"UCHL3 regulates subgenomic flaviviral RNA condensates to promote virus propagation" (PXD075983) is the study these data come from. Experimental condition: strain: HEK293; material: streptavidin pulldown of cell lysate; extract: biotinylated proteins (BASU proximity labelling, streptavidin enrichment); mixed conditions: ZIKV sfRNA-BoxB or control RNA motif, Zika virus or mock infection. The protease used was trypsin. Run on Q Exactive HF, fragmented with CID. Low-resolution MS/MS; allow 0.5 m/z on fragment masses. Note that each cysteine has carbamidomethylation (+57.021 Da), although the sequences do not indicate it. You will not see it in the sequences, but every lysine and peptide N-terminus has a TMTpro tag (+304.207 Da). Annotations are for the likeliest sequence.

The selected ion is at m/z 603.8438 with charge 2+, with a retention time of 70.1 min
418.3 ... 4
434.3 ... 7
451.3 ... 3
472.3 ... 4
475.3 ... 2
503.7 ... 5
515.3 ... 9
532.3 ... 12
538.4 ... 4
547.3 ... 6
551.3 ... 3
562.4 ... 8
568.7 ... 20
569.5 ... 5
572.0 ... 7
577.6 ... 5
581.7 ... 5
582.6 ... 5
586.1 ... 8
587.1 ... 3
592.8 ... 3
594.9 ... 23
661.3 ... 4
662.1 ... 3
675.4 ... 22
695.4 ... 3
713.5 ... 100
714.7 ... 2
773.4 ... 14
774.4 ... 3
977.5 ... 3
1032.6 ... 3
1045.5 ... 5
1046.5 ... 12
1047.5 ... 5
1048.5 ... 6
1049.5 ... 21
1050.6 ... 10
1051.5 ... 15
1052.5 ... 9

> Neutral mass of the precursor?
With 1.00728 as the proton mass, (m/z − 1.00728) × 2 = 1205.673 Da.

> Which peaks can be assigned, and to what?
532.3: y4+; 773.4: y7+; 434.3: b1+; 562.4: b3+; 675.4: b4+; 1032.6: b7+; 418.3: y3-NH3+; 515.3: y4-NH3+; 594.9: p-H2O++; 774.4: y7+ isotope

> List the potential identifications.
EGALPPYR (confidence 95%)

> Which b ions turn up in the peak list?
b1, b3, b4 and b7.

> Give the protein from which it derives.
General transcription factor 3C polypeptide 5 (GTF3C5, Q9Y5Q8), residues 397 to 404.